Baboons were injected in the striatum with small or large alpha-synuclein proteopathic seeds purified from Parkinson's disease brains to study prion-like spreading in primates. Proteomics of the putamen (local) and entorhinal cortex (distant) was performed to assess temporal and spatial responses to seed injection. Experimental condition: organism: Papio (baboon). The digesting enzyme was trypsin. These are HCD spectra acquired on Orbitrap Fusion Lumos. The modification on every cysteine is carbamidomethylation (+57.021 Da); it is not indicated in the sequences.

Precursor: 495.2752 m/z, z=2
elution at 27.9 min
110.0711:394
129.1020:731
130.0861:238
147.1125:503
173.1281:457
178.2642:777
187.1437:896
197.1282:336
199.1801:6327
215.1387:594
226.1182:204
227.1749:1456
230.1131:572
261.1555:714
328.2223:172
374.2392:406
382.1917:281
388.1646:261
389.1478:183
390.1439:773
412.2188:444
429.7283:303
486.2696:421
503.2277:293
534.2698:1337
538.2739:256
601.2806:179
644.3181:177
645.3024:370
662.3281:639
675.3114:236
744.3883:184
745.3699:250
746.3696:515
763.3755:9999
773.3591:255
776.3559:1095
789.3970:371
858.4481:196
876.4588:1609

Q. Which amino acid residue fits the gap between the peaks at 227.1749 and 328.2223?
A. The residue mass of threonine (T) is 101.0477, which matches the gap of 101.0474.

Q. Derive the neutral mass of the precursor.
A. Neutral mass: 988.536 Da; formula: (m/z − 1.00728) × 2.

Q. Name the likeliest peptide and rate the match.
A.
  IITQCLNK (secure, 99%)

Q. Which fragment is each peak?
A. 147.1125: y1, 261.1555: y2, 374.2392: y3, 534.2698: y4, 662.3281: y5, 763.3755: y6, 382.1917: y6^2+, 876.4588: y7, 227.1749: b2, 328.2223: b3, 129.1020: y1-18, 130.0861: y1-17, 645.3024: y5-17, 745.3699: y6-18, 858.4481: y7-18, 429.7283: y7-18^2+, 199.1801: a2, 486.2696: prec-18^2+, 187.1437: int. IT-28, 197.1282: int. IT-18, 215.1387: int. IT, 230.1131: int. TQ, 388.1646: int. CLN, 390.1439: int. TQC, 503.2277: int. ITQC